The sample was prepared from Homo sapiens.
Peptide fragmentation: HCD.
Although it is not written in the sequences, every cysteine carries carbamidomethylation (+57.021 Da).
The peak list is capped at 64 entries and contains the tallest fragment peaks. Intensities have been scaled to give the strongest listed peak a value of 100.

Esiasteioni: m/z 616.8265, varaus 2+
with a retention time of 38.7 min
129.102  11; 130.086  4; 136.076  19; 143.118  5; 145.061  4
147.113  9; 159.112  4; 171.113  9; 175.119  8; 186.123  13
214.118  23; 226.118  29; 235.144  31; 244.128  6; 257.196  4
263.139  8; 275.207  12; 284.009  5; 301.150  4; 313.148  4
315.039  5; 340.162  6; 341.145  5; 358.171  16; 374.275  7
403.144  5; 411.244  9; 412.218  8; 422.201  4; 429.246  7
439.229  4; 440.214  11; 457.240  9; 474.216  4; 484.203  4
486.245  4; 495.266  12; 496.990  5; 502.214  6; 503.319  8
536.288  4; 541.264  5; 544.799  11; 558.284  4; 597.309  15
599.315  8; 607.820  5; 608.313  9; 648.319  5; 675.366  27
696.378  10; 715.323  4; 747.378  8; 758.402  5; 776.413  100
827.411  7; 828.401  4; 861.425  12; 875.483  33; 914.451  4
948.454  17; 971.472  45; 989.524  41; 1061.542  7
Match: GSVNVTGDEVKK
Confidence: 99%
PTMs: none | Chemical formula: C51H89N15O20 | Mass error: -1.9 ppm | Species: Homo sapiens | Neutral mass: 1231.638 Da | Stretches of unproven order: G1-S2, G7-D8
Assigned peaks: 147.113 = y1 | 275.207 = y2 | 374.275 = y3 | 503.319 = y4 | 675.366 = y6 | 776.413 = y7 | 875.483 = y8 | 989.524 = y9 | 495.266 = y9++ | 544.799 = y10++ | 145.061 = b2 | 244.128 = b3 | 358.171 = b4 | 457.240 = b5 | 558.284 = b6 | 129.102 = y1-H2O | 130.086 = y1-NH3 | 257.196 = y2-H2O | 758.402 = y7-H2O | 536.288 = y10-NH3++ | 226.118 = b3-H2O | 340.162 = b4-H2O | 341.145 = b4-NH3 | 439.229 = b5-H2O | 440.214 = b5-NH3 | 541.264 = b6-NH3 | 429.246 = a5 | 607.820 = p-H2O++ | 608.313 = p-NH3++ | 186.123 = internal VN-CO | 214.118 = internal VN | 301.150 = internal SVN | 403.144 = internal TGDE